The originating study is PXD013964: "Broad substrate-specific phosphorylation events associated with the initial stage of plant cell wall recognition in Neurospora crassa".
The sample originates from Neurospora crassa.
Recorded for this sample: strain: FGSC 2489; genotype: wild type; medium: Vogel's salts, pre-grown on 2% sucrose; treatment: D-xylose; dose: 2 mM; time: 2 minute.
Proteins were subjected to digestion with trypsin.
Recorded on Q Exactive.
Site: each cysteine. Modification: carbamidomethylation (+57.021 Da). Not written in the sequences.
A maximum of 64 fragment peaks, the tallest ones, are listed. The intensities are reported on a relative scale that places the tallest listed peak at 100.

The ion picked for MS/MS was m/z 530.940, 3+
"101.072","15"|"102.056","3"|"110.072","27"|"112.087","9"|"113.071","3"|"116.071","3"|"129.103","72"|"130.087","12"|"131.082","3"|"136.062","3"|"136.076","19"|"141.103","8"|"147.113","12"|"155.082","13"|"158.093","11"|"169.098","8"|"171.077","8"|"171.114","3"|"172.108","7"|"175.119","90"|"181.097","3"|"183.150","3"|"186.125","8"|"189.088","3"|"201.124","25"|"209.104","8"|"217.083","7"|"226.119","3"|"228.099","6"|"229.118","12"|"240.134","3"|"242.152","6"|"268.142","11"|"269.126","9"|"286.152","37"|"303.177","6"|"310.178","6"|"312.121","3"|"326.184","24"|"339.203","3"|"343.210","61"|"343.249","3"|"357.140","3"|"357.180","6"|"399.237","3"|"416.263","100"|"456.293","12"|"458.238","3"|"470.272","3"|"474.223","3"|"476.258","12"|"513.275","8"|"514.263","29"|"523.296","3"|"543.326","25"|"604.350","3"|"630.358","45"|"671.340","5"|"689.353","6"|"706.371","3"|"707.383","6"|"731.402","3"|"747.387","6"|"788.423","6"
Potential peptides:
1. KVESGTSNGTSSIPAR - 0.99
Modified residues: none; Monoisotopic mass: 1589.8009 Da; Explained intensity: 36%; Organism: Neurospora crassa; Precursor neutral mass: 1589.798 Da; Stretches of unproven order: K1-S7, P14-A15
Identified fragments: 175.119 [y1] | 343.210 [y3] | 630.358 [y6] | 543.326 [y5] | 326.184 [y3-17] | 456.293 [y4] | 158.093 [y1-17] | 112.087 [Imm-R-17] | 172.108 [y3^2+] | 689.353 [b7] | 788.423 [y8] | 671.340 [b7-18] | 731.402 [y7] | 339.203 [b3-18] | 102.056 [Imm-E]